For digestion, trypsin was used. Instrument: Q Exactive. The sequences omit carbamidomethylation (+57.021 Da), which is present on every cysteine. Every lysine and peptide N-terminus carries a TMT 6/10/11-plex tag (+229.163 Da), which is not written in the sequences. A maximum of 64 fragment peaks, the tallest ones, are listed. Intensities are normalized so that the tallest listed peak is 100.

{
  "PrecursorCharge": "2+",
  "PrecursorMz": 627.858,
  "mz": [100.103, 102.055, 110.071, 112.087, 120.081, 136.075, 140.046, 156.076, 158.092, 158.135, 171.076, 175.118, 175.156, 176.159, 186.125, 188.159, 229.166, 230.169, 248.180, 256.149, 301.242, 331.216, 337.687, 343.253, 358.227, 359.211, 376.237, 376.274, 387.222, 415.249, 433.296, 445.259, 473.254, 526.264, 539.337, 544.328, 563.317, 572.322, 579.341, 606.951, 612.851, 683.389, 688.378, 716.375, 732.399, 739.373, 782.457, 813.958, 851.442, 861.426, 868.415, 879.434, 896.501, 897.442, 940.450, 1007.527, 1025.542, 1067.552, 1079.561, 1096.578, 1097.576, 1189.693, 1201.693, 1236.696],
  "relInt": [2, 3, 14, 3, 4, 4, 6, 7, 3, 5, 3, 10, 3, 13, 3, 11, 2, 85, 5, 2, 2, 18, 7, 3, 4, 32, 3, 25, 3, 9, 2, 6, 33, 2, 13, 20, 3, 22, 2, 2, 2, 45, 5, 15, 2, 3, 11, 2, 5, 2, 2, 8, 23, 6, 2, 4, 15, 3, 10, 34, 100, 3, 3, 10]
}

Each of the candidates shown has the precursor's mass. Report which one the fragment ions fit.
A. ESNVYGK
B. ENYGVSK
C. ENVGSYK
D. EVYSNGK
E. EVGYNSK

C; ENVGSYK. Totals of matched b and y ions: 5 for A, 6 for B, 10 for C, 5 for D and 4 for E.

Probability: 95%
Interpreted peaks: 376.274 (y1); 539.337 (y2); 683.389 (y4); 782.457 (y5); 896.501 (y6); 359.211 (b1); 473.254 (b2); 572.322 (b3); 716.375 (b5); 879.434 (b6); 861.426 (b6-H2O); 331.216 (a1); 445.259 (a2); 544.328 (a3); 688.378 (a5); 851.442 (a6); 102.055 (immonium E); 136.075 (immonium Y); 230.169 (tag ion)